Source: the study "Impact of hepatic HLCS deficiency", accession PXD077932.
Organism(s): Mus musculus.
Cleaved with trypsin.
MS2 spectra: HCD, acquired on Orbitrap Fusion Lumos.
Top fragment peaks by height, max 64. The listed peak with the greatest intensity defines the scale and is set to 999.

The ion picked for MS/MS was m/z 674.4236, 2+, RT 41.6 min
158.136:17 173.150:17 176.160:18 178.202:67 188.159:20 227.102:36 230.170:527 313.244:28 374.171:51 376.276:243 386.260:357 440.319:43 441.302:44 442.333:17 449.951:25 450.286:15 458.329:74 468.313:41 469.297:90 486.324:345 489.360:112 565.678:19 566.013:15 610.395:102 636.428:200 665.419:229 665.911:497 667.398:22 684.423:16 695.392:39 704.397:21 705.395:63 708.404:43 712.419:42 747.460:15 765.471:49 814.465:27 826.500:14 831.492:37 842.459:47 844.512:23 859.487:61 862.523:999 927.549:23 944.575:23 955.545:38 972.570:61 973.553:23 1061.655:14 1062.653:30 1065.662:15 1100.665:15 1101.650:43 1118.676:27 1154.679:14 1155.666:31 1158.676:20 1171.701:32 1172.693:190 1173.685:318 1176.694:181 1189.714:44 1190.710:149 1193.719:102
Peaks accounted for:
- y1 +K[TMT6plex], 376.276
- y2 +L, 489.360
- y3 +F, 636.428
- y4 +E, 765.471
- y5 +P, 862.523
- y6^2 +K[TMT6plex], 610.395
- b2 +QK[TMT6plex], 486.324
- b4 +PE, 712.419
- b5 +F, 859.487
- b6 +L, 972.570
- y4-H2O, 747.460
- y5-H2O, 844.512
- b2-H2O, 468.313
- b2-NH3, 469.297
- b4-NH3, 695.392
- b5-NH3, 842.459
- b6-NH3, 955.545
- a2, 458.329
- a4, 684.423
- a5, 831.492
- a6, 944.575
- parent-H2O^2, 665.419
- parent-NH3^2, 665.911
- internal PE, 227.102
- internal PEF, 374.171
- intact tag, 230.170
Likeliest peptide: QK[TMT6plex]PEFLK[TMT6plex] - 0.99
Modified residues: a TMT 6/10/11-plex tag on K2 and a TMT 6/10/11-plex tag on K7
Molecular formula: C58[13C]8H108N12[15N]2O15
Precursor mass error: -0.1 ppm
Cleavages seen: 6 of 6
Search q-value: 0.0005
Observed mass: 1346.833 Da